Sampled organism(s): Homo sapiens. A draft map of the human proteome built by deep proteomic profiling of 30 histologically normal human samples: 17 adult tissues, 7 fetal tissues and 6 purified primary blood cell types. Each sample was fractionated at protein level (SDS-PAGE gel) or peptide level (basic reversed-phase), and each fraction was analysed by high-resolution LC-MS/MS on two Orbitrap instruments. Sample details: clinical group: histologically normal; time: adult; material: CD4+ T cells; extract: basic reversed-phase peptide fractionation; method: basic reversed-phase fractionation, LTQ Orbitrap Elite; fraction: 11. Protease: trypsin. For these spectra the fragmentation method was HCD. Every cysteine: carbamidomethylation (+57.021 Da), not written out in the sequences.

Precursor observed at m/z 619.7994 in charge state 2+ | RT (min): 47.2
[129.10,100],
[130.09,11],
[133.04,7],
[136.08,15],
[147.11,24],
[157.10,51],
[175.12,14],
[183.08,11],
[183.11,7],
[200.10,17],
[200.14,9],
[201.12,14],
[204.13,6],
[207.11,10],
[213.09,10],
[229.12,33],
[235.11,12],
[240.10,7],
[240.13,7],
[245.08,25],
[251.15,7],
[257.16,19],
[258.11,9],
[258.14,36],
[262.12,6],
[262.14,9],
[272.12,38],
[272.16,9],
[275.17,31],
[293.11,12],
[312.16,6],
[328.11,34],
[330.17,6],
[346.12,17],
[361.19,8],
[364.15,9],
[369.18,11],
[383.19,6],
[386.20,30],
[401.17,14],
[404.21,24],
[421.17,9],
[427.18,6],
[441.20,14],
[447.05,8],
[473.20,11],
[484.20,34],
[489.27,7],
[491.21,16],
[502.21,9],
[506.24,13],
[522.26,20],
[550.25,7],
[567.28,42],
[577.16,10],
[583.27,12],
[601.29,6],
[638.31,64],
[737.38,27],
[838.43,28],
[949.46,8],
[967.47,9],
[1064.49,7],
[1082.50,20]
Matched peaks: a1 (129.10), y1-NH3 (130.09), imm Y (136.08), y1 (147.11), b1 (157.10), internal TV-H2O (183.11), internal TV (201.12), internal AY-CO (207.11), internal AY (235.11), internal EQ-H2O (240.10), internal DE (245.08), y2-H2O (257.16), internal EQ (258.11), y2-NH3 (258.14), b2 (272.12), internal TVA (272.16), y2 (275.17), internal YE (293.11), internal ETV-H2O (312.16), internal DET-H2O (328.11), internal ETV (330.17), internal DET (346.12), internal AYE (364.15), y3-H2O (386.20), b3 (401.17), y3 (404.21), internal YEQ (421.17), b4-H2O (484.20), b4 (502.21), y4-NH3 (550.25), y4 (567.28), b5-H2O (583.27), y5 (638.31), y6 (737.38), y7 (838.43), y8-H2O (949.46), y8 (967.47), y9-H2O (1064.49), y9 (1082.50)
Best hit: (carb)-LDETVAYEQK
Probability: 0.99
Elemental formula: C53H83N13O21
Precursor mass error: +1.3 ppm
Explained intensity: 76%
Protein: Rho GTPase-activating protein 25 (ARHGAP25, P42331)
Precursor neutral mass: 1237.584 Da
Order taken from the database: none